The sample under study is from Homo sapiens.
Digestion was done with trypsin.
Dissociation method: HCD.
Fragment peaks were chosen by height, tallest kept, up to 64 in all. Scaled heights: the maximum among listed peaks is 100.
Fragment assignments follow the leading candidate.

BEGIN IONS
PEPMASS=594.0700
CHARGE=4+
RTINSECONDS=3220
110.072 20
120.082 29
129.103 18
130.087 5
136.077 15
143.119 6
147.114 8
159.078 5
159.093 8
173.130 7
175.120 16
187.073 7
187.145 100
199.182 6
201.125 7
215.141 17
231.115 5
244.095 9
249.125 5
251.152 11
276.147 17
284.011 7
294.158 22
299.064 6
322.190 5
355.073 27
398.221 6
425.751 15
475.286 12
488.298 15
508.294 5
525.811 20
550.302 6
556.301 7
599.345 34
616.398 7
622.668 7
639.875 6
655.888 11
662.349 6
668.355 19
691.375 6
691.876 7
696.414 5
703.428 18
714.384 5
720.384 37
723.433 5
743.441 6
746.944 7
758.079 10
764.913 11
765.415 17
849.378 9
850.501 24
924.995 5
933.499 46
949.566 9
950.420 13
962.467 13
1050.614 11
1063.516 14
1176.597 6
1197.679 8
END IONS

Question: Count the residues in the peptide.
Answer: 21 residues.

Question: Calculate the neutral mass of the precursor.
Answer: With 1.00728 as the proton mass, (m/z − 1.00728) × 4 = 2372.251 Da.

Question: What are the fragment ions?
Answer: 187.145 (a2), 933.499 (y16²⁺), 720.384 (y19³⁺), 599.345 (y10²⁺), 120.082 (immonium F), 850.501 (y7), 294.158 (internal-GVH), 525.811 (y9²⁺), 110.072 (immonium H), 668.355 (y17³⁺), 703.428 (y6), 215.141 (b2), 175.120 (y1), 488.298 (y4), 425.751 (y7²⁺), 1063.516 (b10), 950.420 (b9), 475.286 (y8²⁺), 1050.614 (y9), 655.888 (y11²⁺), 758.079 (y20³⁺), 949.566 (y8), 1197.679 (y10), 616.398 (y5), 173.130 (internal-TV-CO), 201.125 (internal-TV), 622.668 (y16³⁺), 1176.597 (b11), 249.125 (internal-FT), 231.115 (internal-FT-H2O), 508.294 (b5)

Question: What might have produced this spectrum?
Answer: TLGVHPDDDLLFTVFSKGQKR
Match confidence: fairly confident